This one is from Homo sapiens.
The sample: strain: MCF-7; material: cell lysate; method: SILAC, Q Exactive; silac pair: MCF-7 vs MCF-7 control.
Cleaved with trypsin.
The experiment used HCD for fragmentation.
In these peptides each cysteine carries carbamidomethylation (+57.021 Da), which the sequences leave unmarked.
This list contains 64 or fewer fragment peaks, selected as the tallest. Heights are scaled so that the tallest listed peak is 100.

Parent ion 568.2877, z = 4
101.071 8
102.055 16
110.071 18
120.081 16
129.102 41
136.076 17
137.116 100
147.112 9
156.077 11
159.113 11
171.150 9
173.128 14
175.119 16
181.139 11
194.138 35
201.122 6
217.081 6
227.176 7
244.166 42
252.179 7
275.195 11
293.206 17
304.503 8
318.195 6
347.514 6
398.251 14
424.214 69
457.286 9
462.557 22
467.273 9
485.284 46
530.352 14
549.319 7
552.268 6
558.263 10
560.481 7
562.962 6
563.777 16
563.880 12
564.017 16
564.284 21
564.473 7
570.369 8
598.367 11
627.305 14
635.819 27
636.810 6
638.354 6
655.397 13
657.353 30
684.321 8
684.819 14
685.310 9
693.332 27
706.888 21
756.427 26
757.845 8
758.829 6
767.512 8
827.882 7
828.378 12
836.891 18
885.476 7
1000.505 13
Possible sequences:
1. RLQSIGTEN(deam)TEENRRFYR 0.99
Calculated monoisotopic mass: 2269.1200 Da | Precursor error: +0.8 ppm | Intensity explained: 51% | Protein: Fructose-bisphosphate aldolase A (ALDOA, P04075) | Residues: 43-60 | Species: Homo sapiens | Neutral mass: 2269.122 Da | Residues the ladder does not order: R1-Q3, T10-E11, N13-Y17
Peak assignments: y9+++ = 424.214, b4 = 485.284, y9++ = 635.819, y10++ = 693.332, b7 = 756.427, y10+++ = 462.557, y13++ = 836.891, imm. Y = 136.076, imm. E = 102.055, precursor-H2O++++ = 563.777, imm. F = 120.081, y1 = 175.119, internal SI-CO = 173.128, y10-NH3++ = 684.819, b3 = 398.251, y9-NH3++ = 627.305, b6 = 655.397, b9 = 1000.505, y13-NH3++ = 828.378, b5 = 598.367, y13+++ = 558.263, a4 = 457.286, b4-H2O = 467.273, y11++ = 757.845, imm. Q = 101.071, a5 = 570.369, y6+++ = 304.503, y10-H2O++ = 684.321, y13-H2O++ = 827.882, b2-H2O = 252.179, b8 = 885.476, internal SI = 201.122, b6-NH3 = 638.354, y7+++ = 347.514, internal N(deam)T = 217.081